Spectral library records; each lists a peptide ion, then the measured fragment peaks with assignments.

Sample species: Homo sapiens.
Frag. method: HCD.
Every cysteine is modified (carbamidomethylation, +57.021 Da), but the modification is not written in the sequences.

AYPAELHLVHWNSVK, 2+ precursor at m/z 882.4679
110.0712 5 imm. H
136.0758 15 imm. Y
141.1023 6 int PA-CO
147.1130 5 y1
169.0973 13 int PA
207.1127 23 a2
235.1070 9 b2
251.1499 6 int LH
298.1398 29 int PAE
333.2133 9 y3
411.2242 14 int PAEL
447.2563 13 y4
520.2925 6
532.2421 6 b5
548.2836 13 int PAELH
560.3061 5 y9 2+
599.3105 9
617.3413 5
633.3347 20 y5
633.8208 16
642.8264 11
661.3669 15 int PAELHL
683.3579 9
750.8748 6 b13-H2O 2+
756.4069 6 y13-H2O 2+
756.9073 11 y13-NH3 2+
760.4404 11
765.4145 100 y13 2+
770.3937 31 y6
782.3930 8
847.4440 5
869.4625 29 y7
895.4678 9 b8
897.4948 9
982.5452 24 y8
994.5356 10 b9
1119.6075 34 y9
1232.6925 15 y10
1432.7637 7 y12
1529.8188 10 y13
Conf.: 99%

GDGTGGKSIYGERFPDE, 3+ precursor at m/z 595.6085
101.0713 10
102.0554 16 imm. E
110.0716 10
112.0872 11 imm. R-NH3
115.0868 9
116.0709 29
120.0810 17 imm. F
127.0504 65
129.1024 94
130.0500 15 y1-H2O
131.0816 12 int GT-CO
136.0758 100 imm. Y
144.0809 10
145.0609 21 a2
148.0605 25 y1
159.0766 9 int GT
173.0559 37 b2
175.1192 31
180.1132 9
186.1239 19 int GK
213.0872 13 int PD
228.0980 12
243.1451 13 int GGK
267.1091 12
285.1197 13
343.1727 11 int GER
360.1399 21 y3
506.2358 11 int YGER
590.3057 20
611.2924 10
642.2851 11 b8-H2O
663.3096 17 y5
702.3215 30
815.4135 11
849.3744 89 y7
865.3842 25
1012.4380 56 y8
1065.5004 14
1125.5222 13 y9
1212.5540 23 y10
Conf.: 99%

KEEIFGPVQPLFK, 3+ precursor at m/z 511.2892
120.0808 84 imm. F
129.1024 27 y1-H2O
130.0862 8 y1-NH3
147.1130 25 y1
155.0818 13 int GP
169.1339 22 int PV-CO
183.1493 17 int PL-CO
197.1288 15 int PV
211.1443 25 int PL
240.1345 8 b2-H2O
252.6631 8 y4 2+
258.1449 8 b2
259.0929 8 int EE
276.1706 12 y2-H2O
294.1814 64 y2
325.1872 15 int PVQ
358.2138 11 int PLF
369.1769 7 b3-H2O
387.1870 10 b3
407.2649 16 y3
414.7529 22 y7 2+
426.2459 11
472.2776 16 a4
482.2614 10 b4-H2O
500.2715 47 b4
504.3181 100 y4
591.2791 10
614.3666 25
615.3493 47 y5-NH3
619.3456 9 a5
632.3759 18 y5
647.3406 15 b5
676.3660 17 a6
686.3522 10 b6-H2O
704.3617 99 b6
731.4451 24 y6
828.4973 17 y7
872.4880 8 a8
885.5193 16 y8
900.4821 13 b8
Conf.: 99%